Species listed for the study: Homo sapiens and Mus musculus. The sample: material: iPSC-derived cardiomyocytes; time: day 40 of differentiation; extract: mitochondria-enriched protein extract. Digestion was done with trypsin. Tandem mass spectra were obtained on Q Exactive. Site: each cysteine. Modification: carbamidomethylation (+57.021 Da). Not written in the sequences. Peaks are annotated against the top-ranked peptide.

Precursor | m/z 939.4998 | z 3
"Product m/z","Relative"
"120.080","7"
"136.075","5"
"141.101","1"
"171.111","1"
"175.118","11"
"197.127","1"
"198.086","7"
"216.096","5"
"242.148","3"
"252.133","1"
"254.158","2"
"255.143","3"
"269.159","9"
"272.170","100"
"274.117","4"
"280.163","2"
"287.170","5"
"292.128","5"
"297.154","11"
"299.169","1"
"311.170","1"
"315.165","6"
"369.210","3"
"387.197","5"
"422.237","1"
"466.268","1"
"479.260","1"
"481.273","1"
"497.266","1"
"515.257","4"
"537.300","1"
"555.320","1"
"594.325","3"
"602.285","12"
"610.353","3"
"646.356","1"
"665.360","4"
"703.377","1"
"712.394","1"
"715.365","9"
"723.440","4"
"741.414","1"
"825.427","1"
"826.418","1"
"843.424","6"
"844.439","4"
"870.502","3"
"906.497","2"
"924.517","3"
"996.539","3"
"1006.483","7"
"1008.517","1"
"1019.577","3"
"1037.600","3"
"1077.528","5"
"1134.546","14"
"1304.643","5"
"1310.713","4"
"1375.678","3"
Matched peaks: y1 (175.118); y2 (272.170); y3 (387.197); y4 (515.257); y5 (602.285); y6 (715.365); y7 (843.424); y8 (1006.483); y9 (1077.528); y10 (1134.546); y12 (1304.643); y13 (1375.678); b3 (216.096); b4 (315.165); b11 (924.517); b12 (1037.600); y2-H2O (254.158); y2-NH3 (255.143); y7-H2O (825.427); b3-H2O (198.086); b4-H2O (297.154); b7-H2O (594.325); b8-H2O (665.360); b11-H2O (906.497); b12-H2O (1019.577); b15-H2O (1310.713); a4 (287.170); int. GL (171.111); int. VP (197.127); int. QL (242.148); int. YQ (292.128); int. AGLG (299.169); int. PSLA (369.210); int. PSLAAG (497.266); imm F (120.080); imm Y (136.075)
Sequence: AGSVPSLAAGLLFGSLAGLGAYQLSQDPR
Certainty: almost certain, 99%
Other candidates: none in contention
Calculated mass: 2815.4868 Da
Precursor error: -3.3 ppm
Share of listed intensity explained: 85%
Bond coverage: 16 of 28
Observed mass: 2815.478 Da